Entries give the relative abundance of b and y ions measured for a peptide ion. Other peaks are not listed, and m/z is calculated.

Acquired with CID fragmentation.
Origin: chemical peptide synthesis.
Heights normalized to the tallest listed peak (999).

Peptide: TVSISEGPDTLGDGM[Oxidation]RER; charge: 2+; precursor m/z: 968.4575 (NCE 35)
<pre>
Masse 288.155, Int. 5 "b(3)"
Masse 304.162, Int. 30 "y(2)"
Masse 401.239, Int. 8 "b(4)"
Masse 460.263, Int. 25 "y(3)"
Masse 488.271, Int. 14 "b(5)"
Masse 525.753, Int. 70 "y(9)(2+)"
Masse 583.267, Int. 99 "y(10)(2+)"
Masse 607.298, Int. 21 "y(4)"
Masse 617.314, Int. 56 "b(6)"
Masse 660.304, Int. 568 "y(12)(2+)"
Masse 664.320, Int. 999 "y(5)"
Masse 674.336, Int. 52 "b(7)"
Masse 724.825, Int. 26 "y(13)(2+)"
Masse 768.341, Int. 53 "y(14)(2+)"
Masse 771.388, Int. 26 "b(8)"
Masse 779.346, Int. 24 "y(6)"
Masse 816.880, Int. 27 "b(16)(2+)"
Masse 824.883, Int. 45 "y(15)(2+)"
Masse 836.368, Int. 95 "y(7)"
Masse 868.399, Int. 147 "y(16)(2+)"
Masse 881.402, Int. 18 "b(17)(2+)"
Masse 886.415, Int. 452 "b(9)"
Masse 917.934, Int. 49 "y(17)(2+)"
Masse 949.452, Int. 11 "y(8)"
Masse 987.463, Int. 123 "b(10)"
Masse 1050.500, Int. 501 "y(9)"
Masse 1100.547, Int. 62 "b(11)"
Masse 1157.568, Int. 22 "b(12)"
Masse 1165.527, Int. 5 "y(10)"
Masse 1262.579, Int. 7 "y(11)"
Masse 1272.595, Int. 513 "b(13)"
Masse 1319.601, Int. 29 "y(12)"
Masse 1448.643, Int. 1 "y(13)"
Masse 1476.652, Int. 5 "b(15)"
Masse 1535.675, Int. 1 "y(14)"
Masse 1632.753, Int. 15 "b(16)"
Masse 1761.796, Int. 110 "b(17)"
</pre>

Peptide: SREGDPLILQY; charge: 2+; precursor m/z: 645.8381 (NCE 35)
<pre>
Masse 182.081, Int. 3 "y(1)"
Masse 244.140, Int. 6 "b(2)"
Masse 273.119, Int. 1 "b(5)(2+)"
Masse 310.140, Int. 135 "y(2)"
Masse 373.183, Int. 5 "b(3)"
Masse 378.188, Int. 7 "b(7)(2+)"
Masse 423.224, Int. 275 "y(3)"
Masse 430.204, Int. 5 "b(4)"
Masse 434.730, Int. 177 "b(8)(2+)"
Masse 491.272, Int. 423 "b(9)(2+)"
Masse 536.308, Int. 54 "y(4)"
Masse 545.231, Int. 262 "b(5)"
Masse 555.301, Int. 999 "b(10)(2+)"
Masse 602.322, Int. 1 "y(10)(2+)"
Masse 746.445, Int. 201 "y(6)"
Masse 755.368, Int. 136 "b(7)"
Masse 861.472, Int. 4 "y(7)"
Masse 868.452, Int. 853 "b(8)"
Masse 918.493, Int. 4 "y(8)"
Masse 981.536, Int. 416 "b(9)"
Masse 1047.536, Int. 9 "y(9)"
Masse 1109.595, Int. 39 "b(10)"
</pre>

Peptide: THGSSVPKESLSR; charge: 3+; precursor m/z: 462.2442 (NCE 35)
<pre>
Masse 131.579, Int. 1 "y(2)(2+)"
Masse 175.119, Int. 25 "y(1)"
Masse 188.121, Int. 2 "y(3)(2+)"
Masse 192.087, Int. 1 "b(4)(2+)"
Masse 231.637, Int. 3 "y(4)(2+)"
Masse 239.114, Int. 273 "b(2)"
Masse 262.151, Int. 41 "y(2)"
Masse 285.138, Int. 15 "b(6)(2+)"
Masse 296.135, Int. 21 "b(3)"
Masse 296.158, Int. 21 "y(5)(2+)"
Masse 360.206, Int. 26 "y(6)(2+)"
Masse 375.235, Int. 31 "y(3)"
Masse 383.167, Int. 15 "b(4)"
Masse 397.711, Int. 8 "b(8)(2+)"
Masse 408.732, Int. 478 "y(7)(2+)"
Masse 458.267, Int. 2 "y(8)(2+)"
Masse 462.233, Int. 1 "b(9)(2+)"
Masse 462.267, Int. 1 "y(4)"
Masse 470.199, Int. 10 "b(5)"
Masse 501.783, Int. 20 "y(9)(2+)"
Masse 545.299, Int. 60 "y(10)(2+)"
Masse 562.291, Int. 15 "b(11)(2+)"
Masse 569.268, Int. 216 "b(6)"
Masse 573.809, Int. 999 "y(11)(2+)"
Masse 591.310, Int. 287 "y(5)"
Masse 642.339, Int. 36 "y(12)(2+)"
Masse 666.321, Int. 9 "b(7)"
Masse 719.405, Int. 48 "y(6)"
Masse 794.416, Int. 9 "b(8)"
Masse 816.457, Int. 135 "y(7)"
Masse 915.526, Int. 1 "y(8)"
Masse 1002.558, Int. 1 "y(9)"
Masse 1010.490, Int. 1 "b(10)"
Masse 1089.590, Int. 1 "y(10)"
</pre>

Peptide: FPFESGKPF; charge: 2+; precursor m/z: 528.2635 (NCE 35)
<pre>
Masse 166.086, Int. 12 "y(1)"
Masse 245.128, Int. 172 "b(2)"
Masse 263.139, Int. 343 "y(2)"
Masse 268.147, Int. 1 "y(5)(2+)"
Masse 391.234, Int. 14 "y(3)"
Masse 392.197, Int. 70 "b(3)"
Masse 397.198, Int. 64 "b(7)(2+)"
Masse 406.203, Int. 86 "y(7)(2+)"
Masse 445.724, Int. 175 "b(8)(2+)"
Masse 448.255, Int. 73 "y(4)"
Masse 454.729, Int. 999 "y(8)(2+)"
Masse 521.239, Int. 97 "b(4)"
Masse 535.287, Int. 178 "y(5)"
Masse 608.271, Int. 42 "b(5)"
Masse 664.330, Int. 171 "y(6)"
Masse 665.293, Int. 67 "b(6)"
Masse 793.388, Int. 332 "b(7)"
Masse 811.398, Int. 416 "y(7)"
Masse 890.441, Int. 10 "b(8)"
Masse 908.451, Int. 57 "y(8)"
</pre>

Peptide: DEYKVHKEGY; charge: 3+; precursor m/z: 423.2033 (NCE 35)
<pre>
Masse 182.081, Int. 17 "y(1)"
Masse 239.103, Int. 7 "y(2)"
Masse 245.077, Int. 100 "b(2)"
Masse 268.621, Int. 1 "b(4)(2+)"
Masse 317.153, Int. 27 "y(5)(2+)"
Masse 318.155, Int. 1 "b(5)(2+)"
Masse 366.687, Int. 25 "y(6)(2+)"
Masse 368.145, Int. 6 "y(3)"
Masse 386.685, Int. 12 "b(6)(2+)"
Masse 408.140, Int. 101 "b(3)"
Masse 430.735, Int. 48 "y(7)(2+)"
Masse 450.732, Int. 7 "b(7)(2+)"
Masse 496.240, Int. 42 "y(4)"
Masse 512.267, Int. 999 "y(8)(2+)"
Masse 515.254, Int. 9 "b(8)(2+)"
Masse 536.235, Int. 4 "b(4)"
Masse 543.764, Int. 77 "b(9)(2+)"
Masse 576.788, Int. 51 "y(9)(2+)"
Masse 633.299, Int. 41 "y(5)"
Masse 635.304, Int. 5 "b(5)"
Masse 732.367, Int. 48 "y(6)"
Masse 772.362, Int. 2 "b(6)"
Masse 860.462, Int. 2 "y(7)"
Masse 900.457, Int. 1 "b(7)"
Masse 1023.526, Int. 1 "y(8)"
</pre>

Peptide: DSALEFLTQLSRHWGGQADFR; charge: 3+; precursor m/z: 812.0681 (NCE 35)
<pre>
Masse 274.103, Int. 37 "b(3)"
Masse 322.187, Int. 999 "y(2)"
Masse 347.169, Int. 1 "y(6)(2+)"
Masse 375.680, Int. 5 "y(7)(2+)"
Masse 387.187, Int. 40 "b(4)"
Masse 437.214, Int. 10 "y(3)"
Masse 468.720, Int. 20 "y(8)(2+)"
Masse 508.251, Int. 12 "y(4)"
Masse 516.230, Int. 35 "b(5)"
Masse 537.249, Int. 42 "y(9)(2+)"
Masse 615.300, Int. 126 "y(10)(2+)"
Masse 636.310, Int. 17 "y(5)"
Masse 658.816, Int. 189 "y(11)(2+)"
Masse 663.298, Int. 49 "b(6)"
Masse 681.357, Int. 22 "b(12)(2+)"
Masse 693.331, Int. 59 "y(6)"
Masse 750.353, Int. 597 "y(7)"
Masse 776.383, Int. 49 "b(7)"
Masse 779.387, Int. 175 "y(13)(2+)"
Masse 829.911, Int. 237 "y(14)(2+)"
Masse 842.926, Int. 334 "b(14)(2+)"
Masse 871.436, Int. 47 "b(15)(2+)"
Masse 877.430, Int. 53 "b(8)"
Masse 886.453, Int. 400 "y(15)(2+)"
Masse 899.947, Int. 27 "b(16)(2+)"
Masse 936.432, Int. 203 "y(8)"
Masse 959.987, Int. 741 "y(16)(2+)"
Masse 1005.489, Int. 17 "b(9)"
Masse 1073.491, Int. 95 "y(9)"
Masse 1118.573, Int. 50 "b(10)"
Masse 1130.543, Int. 43 "b(20)(2+)"
Masse 1205.605, Int. 14 "b(11)"
Masse 1361.706, Int. 97 "b(12)"
Masse 1498.765, Int. 58 "b(13)"
Masse 1684.844, Int. 3 "b(14)"
</pre>

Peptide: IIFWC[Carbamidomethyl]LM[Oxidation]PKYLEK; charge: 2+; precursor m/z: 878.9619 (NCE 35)
<pre>
Masse 276.155, Int. 22 "y(2)"
Masse 374.244, Int. 69 "b(3)"
Masse 389.229, Int. 75 "y(6)(2+)"
Masse 389.239, Int. 75 "y(3)"
Masse 519.289, Int. 12 "y(8)(2+)"
Masse 552.303, Int. 112 "y(4)"
Masse 560.323, Int. 59 "b(4)"
Masse 599.304, Int. 59 "y(9)(2+)"
Masse 603.314, Int. 53 "b(9)(2+)"
Masse 680.398, Int. 40 "y(5)"
Masse 692.344, Int. 293 "y(10)(2+)"
Masse 720.354, Int. 96 "b(5)"
Masse 741.388, Int. 48 "b(11)(2+)"
Masse 765.878, Int. 999 "y(11)(2+)"
Masse 777.451, Int. 596 "y(6)"
Masse 822.420, Int. 116 "y(12)(2+)"
Masse 833.438, Int. 205 "b(6)"
Masse 924.486, Int. 162 "y(7)"
Masse 980.473, Int. 187 "b(7)"
Masse 1037.570, Int. 185 "y(8)"
Masse 1077.526, Int. 8 "b(8)"
Masse 1197.601, Int. 296 "y(9)"
Masse 1205.621, Int. 21 "b(9)"
Masse 1368.684, Int. 98 "b(10)"
Masse 1383.680, Int. 116 "y(10)"
Masse 1481.768, Int. 80 "b(11)"
Masse 1530.748, Int. 117 "y(11)"
Masse 1610.811, Int. 102 "b(12)"
Masse 1643.832, Int. 4 "y(12)"
</pre>

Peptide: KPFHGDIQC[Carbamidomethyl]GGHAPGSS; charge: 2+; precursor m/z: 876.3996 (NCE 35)
<pre>
Masse 250.103, Int. 1 "y(3)"
Masse 335.151, Int. 1 "y(8)(2+)"
Masse 347.156, Int. 256 "y(4)"
Masse 373.223, Int. 15 "b(3)"
Masse 415.167, Int. 1 "y(9)(2+)"
Masse 418.193, Int. 94 "y(5)"
Masse 462.240, Int. 2 "b(8)(2+)"
Masse 479.196, Int. 2 "y(10)(2+)"
Masse 510.282, Int. 37 "b(4)"
Masse 542.256, Int. 5 "b(9)(2+)"
Masse 555.252, Int. 22 "y(6)"
Masse 567.304, Int. 15 "b(5)"
Masse 593.251, Int. 3 "y(12)(2+)"
Masse 599.277, Int. 9 "b(11)(2+)"
Masse 612.274, Int. 21 "y(7)"
Masse 621.762, Int. 17 "y(13)(2+)"
Masse 667.807, Int. 163 "b(12)(2+)"
Masse 669.295, Int. 34 "y(8)"
Masse 682.331, Int. 131 "b(6)"
Masse 690.292, Int. 100 "y(14)(2+)"
Masse 703.325, Int. 999 "b(13)(2+)"
Masse 751.852, Int. 74 "b(14)(2+)"
Masse 763.826, Int. 196 "y(15)(2+)"
Masse 780.362, Int. 89 "b(15)(2+)"
Masse 795.415, Int. 85 "b(7)"
Masse 812.352, Int. 252 "y(16)(2+)"
Masse 823.878, Int. 307 "b(16)(2+)"
Masse 829.326, Int. 66 "y(9)"
Masse 923.473, Int. 69 "b(8)"
Masse 957.384, Int. 25 "y(10)"
Masse 1070.468, Int. 135 "y(11)"
Masse 1083.504, Int. 48 "b(9)"
Masse 1140.526, Int. 29 "b(10)"
Masse 1185.495, Int. 22 "y(12)"
Masse 1197.547, Int. 65 "b(11)"
Masse 1242.517, Int. 94 "y(13)"
Masse 1334.606, Int. 161 "b(12)"
Masse 1379.576, Int. 158 "y(14)"
Masse 1405.643, Int. 598 "b(13)"
Masse 1526.644, Int. 44 "y(15)"
Masse 1559.717, Int. 1 "b(15)"
Masse 1623.697, Int. 2 "y(16)"
</pre>